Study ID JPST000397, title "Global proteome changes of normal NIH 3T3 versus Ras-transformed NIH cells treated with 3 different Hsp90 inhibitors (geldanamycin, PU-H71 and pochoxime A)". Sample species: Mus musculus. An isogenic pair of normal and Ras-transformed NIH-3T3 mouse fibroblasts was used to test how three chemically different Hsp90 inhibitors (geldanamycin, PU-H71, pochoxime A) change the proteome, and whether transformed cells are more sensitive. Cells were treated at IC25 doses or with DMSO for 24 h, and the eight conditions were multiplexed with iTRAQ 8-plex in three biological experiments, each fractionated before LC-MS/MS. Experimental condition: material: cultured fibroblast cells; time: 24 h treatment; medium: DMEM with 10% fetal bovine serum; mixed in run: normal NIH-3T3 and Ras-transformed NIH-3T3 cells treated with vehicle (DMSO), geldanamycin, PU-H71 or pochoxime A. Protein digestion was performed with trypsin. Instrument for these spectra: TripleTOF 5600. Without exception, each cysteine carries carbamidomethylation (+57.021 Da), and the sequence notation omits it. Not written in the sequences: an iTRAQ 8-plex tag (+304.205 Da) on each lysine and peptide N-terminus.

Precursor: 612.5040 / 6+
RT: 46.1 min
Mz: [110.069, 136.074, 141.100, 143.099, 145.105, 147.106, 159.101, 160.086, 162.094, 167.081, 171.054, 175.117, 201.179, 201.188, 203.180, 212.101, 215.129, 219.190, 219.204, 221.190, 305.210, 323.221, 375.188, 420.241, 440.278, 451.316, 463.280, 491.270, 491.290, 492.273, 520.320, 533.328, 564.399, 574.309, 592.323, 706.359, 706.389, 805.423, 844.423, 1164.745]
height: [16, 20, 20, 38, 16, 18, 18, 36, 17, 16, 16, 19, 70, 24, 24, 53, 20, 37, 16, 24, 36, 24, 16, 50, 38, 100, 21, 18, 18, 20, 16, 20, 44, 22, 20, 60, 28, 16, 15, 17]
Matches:
  DATNVGDEGGFAPNILENKEALELLK [90%]
Molecular formula: C141[13C]21H265N40[15N]3O52
Error: -6.1 ppm
Explained intensity: 35%
Source protein: Alpha-enolase (Eno1, P17182)
Location: 203-228
Taxon: Mus musculus
Neutral mass: 3668.980 Da
Order taken from the database: G6-L24
Peak identities:
* 451.316 = y1
* 564.399 = y2
* 420.241 = b1
* 491.270 = b2
* 592.323 = b3
* 706.359 = b4
* 805.423 = b5
* 574.309 = b3-H2O
* 463.280 = a2
* 305.210 = intact tag